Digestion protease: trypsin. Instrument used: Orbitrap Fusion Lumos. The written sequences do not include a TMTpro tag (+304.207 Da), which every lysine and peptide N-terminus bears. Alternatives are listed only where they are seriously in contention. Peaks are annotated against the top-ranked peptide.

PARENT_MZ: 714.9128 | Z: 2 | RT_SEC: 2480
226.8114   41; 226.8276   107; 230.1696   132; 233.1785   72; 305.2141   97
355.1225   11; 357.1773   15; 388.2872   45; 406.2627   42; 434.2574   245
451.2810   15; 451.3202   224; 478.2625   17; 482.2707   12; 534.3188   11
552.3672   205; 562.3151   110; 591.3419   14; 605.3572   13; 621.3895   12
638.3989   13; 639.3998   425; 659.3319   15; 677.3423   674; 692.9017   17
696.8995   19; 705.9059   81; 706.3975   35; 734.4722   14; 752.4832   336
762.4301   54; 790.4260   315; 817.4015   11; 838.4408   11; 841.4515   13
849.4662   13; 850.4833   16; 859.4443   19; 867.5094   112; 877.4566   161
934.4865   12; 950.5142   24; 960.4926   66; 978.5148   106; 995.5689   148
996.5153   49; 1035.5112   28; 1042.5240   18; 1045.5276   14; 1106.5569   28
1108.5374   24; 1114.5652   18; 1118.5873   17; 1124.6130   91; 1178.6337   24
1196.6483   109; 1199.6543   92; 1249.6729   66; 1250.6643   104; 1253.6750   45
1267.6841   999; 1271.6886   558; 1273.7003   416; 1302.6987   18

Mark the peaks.
y1 at 451.32, y2 at 552.37, y3 at 639.40, y4 at 752.48, y5 at 867.51, y6 at 995.57, b1 at 434.26, b2 at 562.32, b3 at 677.34, b4 at 790.43, b5 at 877.46, b6 at 978.51, y3-H2O at 621.39, y4-H2O at 734.47, y5-NH3 at 850.48, b3-H2O at 659.33, b5-H2O at 859.44, b6-H2O at 960.49, a1 at 406.26, a2 at 534.32, a4 at 762.43, a5 at 849.47, a6 at 950.51, p-H2O(2+) at 705.91, p-NH3(2+) at 706.40, int. QDI at 357.18, cleaved tag at 305.21

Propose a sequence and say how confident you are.
* EQDISTK (confidence 99%)

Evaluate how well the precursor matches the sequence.
The calculated m/z is 714.9131, so the error is -0.5 ppm.